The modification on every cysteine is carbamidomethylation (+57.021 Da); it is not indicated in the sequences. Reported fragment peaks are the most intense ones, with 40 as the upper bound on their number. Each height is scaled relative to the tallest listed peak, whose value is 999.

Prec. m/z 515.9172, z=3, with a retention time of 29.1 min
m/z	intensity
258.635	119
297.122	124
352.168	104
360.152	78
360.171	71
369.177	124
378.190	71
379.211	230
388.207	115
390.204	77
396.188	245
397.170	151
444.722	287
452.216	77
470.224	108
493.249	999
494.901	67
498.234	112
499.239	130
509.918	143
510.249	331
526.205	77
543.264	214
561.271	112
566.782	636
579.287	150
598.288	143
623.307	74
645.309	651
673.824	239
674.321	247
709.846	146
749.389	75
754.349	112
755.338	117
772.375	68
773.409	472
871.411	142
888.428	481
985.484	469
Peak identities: 379.21 -> y3 +FGR; 258.64 -> y4²⁺ +H; 645.31 -> y5 +E; 773.41 -> y6 +K; 888.43 -> y7 +D; 444.72 -> y7²⁺; 985.48 -> y8 +P; 493.25 -> y8²⁺; 566.78 -> y9²⁺ +F; 673.82 -> y11²⁺ +DV; 561.27 -> b5; 499.24 -> y4-NH3; 871.41 -> y7-NH3; 297.12 -> b3-H2O; 396.19 -> b4-H2O; 397.17 -> b4-NH3; 543.26 -> b5-H2O; 755.34 -> b7-H2O; 509.92 -> precursor-H2O³⁺; 510.25 -> precursor-NH3³⁺; 470.22 -> PDKE internal; 754.35 -> PDKEHF internal; 674.32 -> y11²⁺ M+1
Putative peptide: QADVFPDKEHFGR
Confidence: near certain, 99%
Competing matches: none found
Chemical formula: C69H100N20O21; Precursor mass error: -4.8 ppm; Share of listed intensity explained: 81%; Bonds covered: 8 of 12; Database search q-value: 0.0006; Neutral mass: 1544.730 Da

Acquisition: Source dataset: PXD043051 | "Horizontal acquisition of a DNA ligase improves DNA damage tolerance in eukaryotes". The origin of the sample is Adineta vaga. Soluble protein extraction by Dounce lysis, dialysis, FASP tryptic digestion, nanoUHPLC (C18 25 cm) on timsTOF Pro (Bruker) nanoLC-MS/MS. Recorded for this sample: material: whole animal soluble protein extract. Cleaved with trypsin. Instrument of acquisition: timsTOF Pro.